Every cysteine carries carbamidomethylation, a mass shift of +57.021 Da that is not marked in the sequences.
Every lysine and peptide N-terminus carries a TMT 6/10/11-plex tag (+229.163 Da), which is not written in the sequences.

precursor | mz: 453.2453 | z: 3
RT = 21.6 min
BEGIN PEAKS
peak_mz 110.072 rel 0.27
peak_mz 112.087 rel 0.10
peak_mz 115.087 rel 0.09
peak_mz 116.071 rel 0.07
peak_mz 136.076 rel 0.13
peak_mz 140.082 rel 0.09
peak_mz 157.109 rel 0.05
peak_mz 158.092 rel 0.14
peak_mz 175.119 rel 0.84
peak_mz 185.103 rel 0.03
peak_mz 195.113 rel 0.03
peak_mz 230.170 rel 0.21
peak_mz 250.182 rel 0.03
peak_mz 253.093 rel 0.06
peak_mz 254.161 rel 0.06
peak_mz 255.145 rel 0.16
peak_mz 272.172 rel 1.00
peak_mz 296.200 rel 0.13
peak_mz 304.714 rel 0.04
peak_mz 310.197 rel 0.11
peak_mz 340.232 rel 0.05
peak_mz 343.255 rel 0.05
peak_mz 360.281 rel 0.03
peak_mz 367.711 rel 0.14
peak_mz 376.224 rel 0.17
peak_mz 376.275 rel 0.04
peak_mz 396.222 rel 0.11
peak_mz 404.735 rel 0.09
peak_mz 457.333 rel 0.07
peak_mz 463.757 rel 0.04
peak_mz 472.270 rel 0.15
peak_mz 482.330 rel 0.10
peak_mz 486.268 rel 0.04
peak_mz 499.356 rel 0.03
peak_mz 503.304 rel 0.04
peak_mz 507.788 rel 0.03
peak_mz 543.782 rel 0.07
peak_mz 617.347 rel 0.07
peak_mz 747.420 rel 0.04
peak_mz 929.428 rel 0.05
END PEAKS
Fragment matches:
mz,ion
110.072,immonium H
112.087,immonium R-17
136.076,immonium Y
157.109,y1-18
158.092,y1-17
175.119,y1
230.170,tag ion
250.182,b2^2+
253.093,internal HN(deam)
254.161,y2-18
255.145,y2-17
272.172,y2
310.197,b3-17^2+
343.255,b1
367.711,b4-17^2+
376.224,b4^2+
396.222,b5-17^2+
404.735,b5^2+
482.330,b2-17
486.268,b6^2+
499.356,b2
543.782,b7^2+
Possible sequences:
1. LRHN(deam)GYDPR (prob. 0.95)
Modifications: deamidation on N4
Formula: C56[13C]4H93N18[15N]O17
Calculated monoisotopic mass: 1356.7101 Da
Error: +2.9 ppm
Matched intensity: 79%
Source protein: Creatine kinase S-type, mitochondrial (Ckmt2, Q6P8J7)

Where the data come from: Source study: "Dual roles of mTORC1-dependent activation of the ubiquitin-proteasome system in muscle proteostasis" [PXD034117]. organism=Mus musculus. Recorded for this sample: material: skeletal muscle. Proteolysis: trypsin. Acquired on Q Exactive HF.